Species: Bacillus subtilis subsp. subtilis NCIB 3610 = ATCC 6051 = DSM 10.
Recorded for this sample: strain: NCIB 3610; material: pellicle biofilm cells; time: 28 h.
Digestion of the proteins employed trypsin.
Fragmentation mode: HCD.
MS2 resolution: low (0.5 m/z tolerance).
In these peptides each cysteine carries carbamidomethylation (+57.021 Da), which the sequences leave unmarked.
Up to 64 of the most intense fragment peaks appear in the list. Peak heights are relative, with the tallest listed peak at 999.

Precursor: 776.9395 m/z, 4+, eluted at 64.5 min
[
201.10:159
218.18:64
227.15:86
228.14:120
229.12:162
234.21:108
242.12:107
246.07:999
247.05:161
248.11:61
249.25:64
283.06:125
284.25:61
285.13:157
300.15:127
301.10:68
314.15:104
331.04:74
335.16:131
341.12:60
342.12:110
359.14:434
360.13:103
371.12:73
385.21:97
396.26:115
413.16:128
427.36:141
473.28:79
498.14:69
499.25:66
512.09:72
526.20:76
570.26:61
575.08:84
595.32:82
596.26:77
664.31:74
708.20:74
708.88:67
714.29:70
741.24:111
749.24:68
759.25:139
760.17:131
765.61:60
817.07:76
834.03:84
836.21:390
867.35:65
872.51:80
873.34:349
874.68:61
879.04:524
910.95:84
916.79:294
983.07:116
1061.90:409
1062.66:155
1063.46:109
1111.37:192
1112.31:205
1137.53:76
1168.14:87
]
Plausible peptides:
1) MNIIQGNLVGTGLKIGIVVGRFNDFITSK [90%]
Modifications: none
Theoretical neutral mass: 3103.7216 Da
Intensity explained: 44%
Backbone bonds with an ion: 11 of 28
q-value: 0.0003
Source protein: 6,7-dimethyl-8-ribityllumazine synthase (ribH, P11998)
Protein's organism: Bacillus subtilis
Residues the ladder does not order: M1-N2, I4-Q5, G10-T11, G12-D24, F25-I26, S28-K29
Annotated peaks:
y2 +SK: 234.21
y3 +T: 335.16
y5 +FI: 595.32
y18²⁺: 983.07
y20²⁺ +GT: 1061.90
y20³⁺: 708.20
y21²⁺ +V: 1111.37
y21³⁺: 741.24
y22²⁺ +L: 1168.14
y23³⁺ +N: 817.07
y24³⁺ +G: 836.21
b2 +MN: 246.07
b3 +I: 359.14
b2-H2O: 228.14
b2-NH3: 229.12
b3-H2O: 341.12
b3-NH3: 342.12
b8-NH3: 867.35
a2: 218.18
a3: 331.04
b3+i: 360.13